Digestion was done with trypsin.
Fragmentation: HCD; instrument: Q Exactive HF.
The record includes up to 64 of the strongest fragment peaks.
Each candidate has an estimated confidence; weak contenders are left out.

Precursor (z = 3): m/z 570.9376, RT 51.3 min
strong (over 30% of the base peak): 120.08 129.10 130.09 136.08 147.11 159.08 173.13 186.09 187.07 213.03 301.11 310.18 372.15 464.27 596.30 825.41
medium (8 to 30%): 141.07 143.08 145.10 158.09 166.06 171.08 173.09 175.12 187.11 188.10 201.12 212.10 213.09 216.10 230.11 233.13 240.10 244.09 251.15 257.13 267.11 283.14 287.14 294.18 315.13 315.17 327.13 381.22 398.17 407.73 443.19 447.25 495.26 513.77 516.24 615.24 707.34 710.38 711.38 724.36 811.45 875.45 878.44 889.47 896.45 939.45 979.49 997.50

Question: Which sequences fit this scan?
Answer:
* DANAAGDVTATQTNAYK, high, 99%

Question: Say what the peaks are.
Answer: y1-H2O 129.10 | y1-NH3 130.09 | immonium Y 136.08 | internal AA 143.08 | internal TA-CO 145.10 | y1 147.11 | internal AN-CO 158.09 | a2 159.08 | internal TA 173.09 | internal VT-CO 173.13 | internal AN 186.09 | b2 187.07 | internal TN-CO 188.10 | internal VT 201.12 | internal TQ-H2O 212.10 | internal TN 216.10 | internal TQ 230.11 | internal AGD 244.09 | internal ANA 257.13 | internal TNA 287.14 | b3 301.11 | y2 310.18 | internal AAGD 315.13 | b4 372.15 | b5 443.19 | y4 495.26 | y5 596.30 | b7 615.24 | y6-NH3 707.34 | y6 724.36 | y7 825.41 | y8-H2O 878.44 | y8 896.45 | y9-H2O 979.49 | y9 997.50

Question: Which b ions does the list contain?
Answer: b2, b3, b4, b5 and b7.